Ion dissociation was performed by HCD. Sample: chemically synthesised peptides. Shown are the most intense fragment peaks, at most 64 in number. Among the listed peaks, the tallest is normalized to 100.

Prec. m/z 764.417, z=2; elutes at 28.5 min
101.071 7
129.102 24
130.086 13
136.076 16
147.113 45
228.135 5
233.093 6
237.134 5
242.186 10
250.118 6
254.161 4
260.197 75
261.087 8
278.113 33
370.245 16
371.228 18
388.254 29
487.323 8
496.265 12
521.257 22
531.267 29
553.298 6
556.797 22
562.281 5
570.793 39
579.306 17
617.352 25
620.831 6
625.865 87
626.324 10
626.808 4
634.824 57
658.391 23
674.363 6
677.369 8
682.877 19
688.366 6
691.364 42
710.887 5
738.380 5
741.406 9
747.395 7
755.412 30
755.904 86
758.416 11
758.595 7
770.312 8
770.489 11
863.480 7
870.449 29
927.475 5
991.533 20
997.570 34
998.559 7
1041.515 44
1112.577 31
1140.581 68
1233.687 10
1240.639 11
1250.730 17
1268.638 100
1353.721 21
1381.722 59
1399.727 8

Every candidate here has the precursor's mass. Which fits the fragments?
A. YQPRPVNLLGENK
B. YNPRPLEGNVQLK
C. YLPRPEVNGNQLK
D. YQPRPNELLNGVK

B. How many b and y ions match? 5 for A, 21 for B, 10 for C and 4 for D.

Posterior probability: 0.99
Fragment matches:
147.11 → y1 +K
260.20 → y2 +L
388.25 → y3 +Q
487.32 → y4 +V
658.39 → y6 +GN
997.57 → y9 +PLE
1250.73 → y11 +PR
625.87 → y11²⁺
278.11 → b2 +YN
531.27 → b4 +PR
741.41 → b6 +PL
870.45 → b7 +E
927.48 → b8 +G
1041.52 → b9 +N
521.26 → b9²⁺
1140.58 → b10 +V
570.79 → b10²⁺
1268.64 → b11 +Q
634.82 → b11²⁺
1381.72 → b12 +L
691.36 → b12²⁺
129.10 → y1-H2O
130.09 → y1-NH3
242.19 → y2-H2O
370.25 → y3-H2O
371.23 → y3-NH3
1233.69 → y11-NH3
617.35 → y11-NH3²⁺
261.09 → b2-NH3
562.28 → b10-NH3²⁺
250.12 → a2
1112.58 → a10
1240.64 → a11
1353.72 → a12
755.41 → precursor-H2O²⁺
755.90 → precursor-NH3²⁺
228.14 → internal VQ
254.16 → internal PR
101.07 → Q immonium
136.08 → Y immonium